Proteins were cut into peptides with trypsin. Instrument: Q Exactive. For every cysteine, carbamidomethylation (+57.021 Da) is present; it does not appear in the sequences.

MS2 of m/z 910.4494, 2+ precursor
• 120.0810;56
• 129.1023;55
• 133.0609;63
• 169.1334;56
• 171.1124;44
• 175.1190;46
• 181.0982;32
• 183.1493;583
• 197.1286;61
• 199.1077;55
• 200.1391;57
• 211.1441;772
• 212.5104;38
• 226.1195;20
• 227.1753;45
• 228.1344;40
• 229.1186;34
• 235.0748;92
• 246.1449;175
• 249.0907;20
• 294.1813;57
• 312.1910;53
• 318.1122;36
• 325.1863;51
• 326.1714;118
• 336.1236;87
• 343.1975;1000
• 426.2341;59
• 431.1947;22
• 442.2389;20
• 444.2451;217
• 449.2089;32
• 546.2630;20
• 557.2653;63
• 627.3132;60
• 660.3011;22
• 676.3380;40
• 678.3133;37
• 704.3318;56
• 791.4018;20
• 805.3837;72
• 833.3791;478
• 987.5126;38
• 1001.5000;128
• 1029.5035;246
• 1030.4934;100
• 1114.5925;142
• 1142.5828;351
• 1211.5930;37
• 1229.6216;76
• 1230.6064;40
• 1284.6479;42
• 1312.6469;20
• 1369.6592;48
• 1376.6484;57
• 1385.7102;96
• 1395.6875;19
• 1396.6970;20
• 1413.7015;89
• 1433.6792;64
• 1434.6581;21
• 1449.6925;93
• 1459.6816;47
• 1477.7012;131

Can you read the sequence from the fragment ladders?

The precursor ion (m/z 910.4494, charge 2+) has a neutral mass of 1818.884 Da.

y series, C-terminal end first, starting from the mass of water plus a proton (19.018):
y1 133.0609: +114.0431 = N
y2 246.1449: +113.0840 = L/I
y3 343.1975: +97.0526 = P
y4 444.2451: +101.0476 = T
y6 678.3133: +234.0682 = a gap that could be M(+15.99) + S
y7 791.4018: +113.0885 = L/I
y9 987.5126: +196.1108 = a gap that could be P + V
From: last y ion; to: whole peptide (MH+); difference: 832.38 = a gap (residues unknown)

Here is the b series, read from the N-terminus and starting from a proton (1.007):
b2 171.1124: +170.1051 = a gap that could be A + V, or G + L/I
b4 442.2389: +271.1265 = a gap that could be D + R
b5 557.2653: +115.0264 = D
b6 704.3318: +147.0665 = F
b7 833.3791: +129.0473 = E
b9 1029.5035: +196.1244 = a gap that could be P + V
b10 1142.5828: +113.0793 = L/I
b11 1229.6216: +87.0388 = S
b12 1376.6484: +147.0268 = M(+15.99)
b13 1477.7012: +101.0528 = T
Mass difference, last b ion to MH+ minus H2O: 324.18 = a gap (residues unknown)

Reading, N- to C-terminus: [170.1051 Da][271.1265 Da]DFE[196.1244 Da]LSM(+15.99)TPLN (unresolved stretches are given as masses). Each L may be isoleucine.

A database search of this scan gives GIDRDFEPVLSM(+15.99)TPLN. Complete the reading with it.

GI accounts for the 170.1051 gap (calc. 170.106).
DR accounts for the 271.1265 gap (calc. 271.128).
PV accounts for the 196.1244 gap (calc. 196.121).
Peptide mass: 1818.882 Da (calculated).

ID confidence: 99%
Peak labels: 343.1975 [y3], 211.1441 [int(PL)], 183.1493 [int(PL-CO)], 833.3791 [b7], 1142.5828 [b10], 1029.5035 [b9], 444.2451 [y4], 246.1449 [y2], 1114.5925 [a10], 1477.7012 [b13], 1001.5000 [a9], 326.1714 [y3-NH3], 235.0748 [int(SM(+15.99))], 1413.7015 [b13-CH4SO], 336.1236 [int(SM(+15.99)T)], 1229.6216 [b11], 805.3837 [a7], 557.2653 [b5], 133.0609 [y1], 197.1286 [int(PV)], 426.2341 [y4-H2O], 294.1813 [int(TPL-H2O)], 1376.6484 [b12], 704.3318 [b6], 120.0810 [Imm-F], 169.1334 [int(PV-CO)], 199.1077 [int(TP)], 312.1910 [int(TPL)], 325.1863 [y3-H2O], 1459.6816 [b13-H2O], 171.1124 [b2], 676.3380 [a6], 228.1344 [y2-H2O], 987.5126 [y9], 678.3133 [y6], 1211.5930 [b11-H2O], 318.1122 [int(SM(+15.99)T-H2O)], 229.1186 [y2-NH3], 181.0982 [int(TP-H2O)], 449.2089 [int(LSM(+15.99)T)], 660.3011 [y6-H2O], 442.2389 [b4], 791.4018 [y7], 1312.6469 [b12-CH4SO], 249.0907 [int(M(+15.99)T)]